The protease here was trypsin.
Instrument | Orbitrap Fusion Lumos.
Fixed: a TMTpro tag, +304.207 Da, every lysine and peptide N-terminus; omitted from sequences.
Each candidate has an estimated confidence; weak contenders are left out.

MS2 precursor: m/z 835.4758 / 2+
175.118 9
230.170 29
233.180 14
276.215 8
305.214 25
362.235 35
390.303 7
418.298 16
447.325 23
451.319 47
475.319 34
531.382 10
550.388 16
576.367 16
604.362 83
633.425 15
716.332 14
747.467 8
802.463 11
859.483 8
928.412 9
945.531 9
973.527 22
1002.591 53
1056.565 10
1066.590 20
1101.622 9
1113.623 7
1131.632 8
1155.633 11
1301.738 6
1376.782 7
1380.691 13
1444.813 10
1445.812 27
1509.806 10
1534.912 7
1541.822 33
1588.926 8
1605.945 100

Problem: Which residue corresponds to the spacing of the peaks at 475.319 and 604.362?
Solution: A residue mass of 129.043, that of glutamate (E), matches the observed gap of 129.043.

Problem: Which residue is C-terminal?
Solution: K, lysine.

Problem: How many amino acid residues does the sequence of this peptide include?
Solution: The peptide is 10 residues long.

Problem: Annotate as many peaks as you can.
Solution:
451.319,y1 +K
550.388,y2 +V
1066.590,y7
362.235,b1 +G
475.319,b2 +I
604.362,b3 +E
802.463,b5 +PT
859.483,b6 +G
973.527,b7 +N
633.425,y3-64
747.467,y4-64
1002.591,y7-64
1131.632,y8-64
1056.565,b8-64
1155.633,b9-64
447.325,a2
576.367,a3
945.531,a7
305.214,intact tag

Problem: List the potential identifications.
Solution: {"GIEPTGNM(+15.99)VK": "99%"}